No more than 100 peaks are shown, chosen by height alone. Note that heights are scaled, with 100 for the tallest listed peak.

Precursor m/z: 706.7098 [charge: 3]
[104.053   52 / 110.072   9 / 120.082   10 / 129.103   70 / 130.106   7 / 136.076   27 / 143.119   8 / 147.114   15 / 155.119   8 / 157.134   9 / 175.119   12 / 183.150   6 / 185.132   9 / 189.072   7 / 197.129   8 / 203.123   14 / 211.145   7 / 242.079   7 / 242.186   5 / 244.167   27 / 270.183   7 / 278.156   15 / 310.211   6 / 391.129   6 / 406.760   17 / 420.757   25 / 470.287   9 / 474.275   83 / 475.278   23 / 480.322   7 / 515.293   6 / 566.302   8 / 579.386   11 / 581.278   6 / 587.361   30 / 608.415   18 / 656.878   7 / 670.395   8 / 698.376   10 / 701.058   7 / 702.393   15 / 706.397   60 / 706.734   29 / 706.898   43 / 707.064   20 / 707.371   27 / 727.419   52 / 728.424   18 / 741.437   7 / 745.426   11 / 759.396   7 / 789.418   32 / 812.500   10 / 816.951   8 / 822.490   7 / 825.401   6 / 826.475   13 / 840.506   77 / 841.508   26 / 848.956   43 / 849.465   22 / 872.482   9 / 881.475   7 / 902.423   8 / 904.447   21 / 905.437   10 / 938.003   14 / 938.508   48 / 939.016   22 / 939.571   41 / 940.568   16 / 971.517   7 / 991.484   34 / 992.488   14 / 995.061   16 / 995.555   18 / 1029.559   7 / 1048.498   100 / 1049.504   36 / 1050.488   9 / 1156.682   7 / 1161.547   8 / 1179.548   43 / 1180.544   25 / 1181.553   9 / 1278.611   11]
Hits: {"MTKPLVGIVMGSDSDLPVMK": 0.99}
Share of listed intensity explained: 59% | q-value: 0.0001 | Source protein: N5-carboxyaminoimidazole ribonucleotide mutase (purE, A0A1M6IVV6) | Protein positions: 1-20
Matched peaks:
  104.053 immonium M
  129.103 y1-H2O
  130.106 y1-H2O 13C
  147.114 y1
  183.150 internal-PL-CO
  189.072 internal-MG
  197.129 internal-PV
  211.145 internal-PL
  270.183 internal-LVG
  278.156 y2
  310.211 internal-PLV
  391.129 internal-MGSD
  420.757 b8 2+
  470.287 b9 2+
  474.275 y4
  475.278 y4 13C
  480.322 internal-PLVGI
  579.386 internal-PLVGIV
  581.278 y11-H2O 2+
  587.361 y5
  670.395 b6
  702.393 y6
  727.419 b7
  728.424 b7 13C
  789.418 y7
  822.490 b8-H2O
  840.506 b8
  841.508 b8 13C
  904.447 y8
  939.571 b9
  940.568 b9 13C
  991.484 y9
  992.488 y9 13C
  1048.498 y10
  1049.504 y10 13C
  1161.547 y11-H2O
  1179.548 y11
  1180.544 y11 13C
  1181.553 y11 13C2
  1278.611 y12

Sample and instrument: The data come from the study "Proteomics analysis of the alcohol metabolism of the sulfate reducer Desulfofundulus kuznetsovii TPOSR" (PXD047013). Organism of origin: Desulfofundulus sp. TPOSR. The study asks which enzymes a newly isolated thermophilic sulfate reducer uses to oxidise methanol, since its methyl transferase operon is incomplete. Cells were grown with sulfate and methanol, ethanol or lactate as electron donor, in medium with or without cobalt and vitamin B12, and whole-cell proteomes were compared by label-free quantification. enzyme=trypsin. The spectra come from Orbitrap Exploris 480, and fragmentation was by HCD.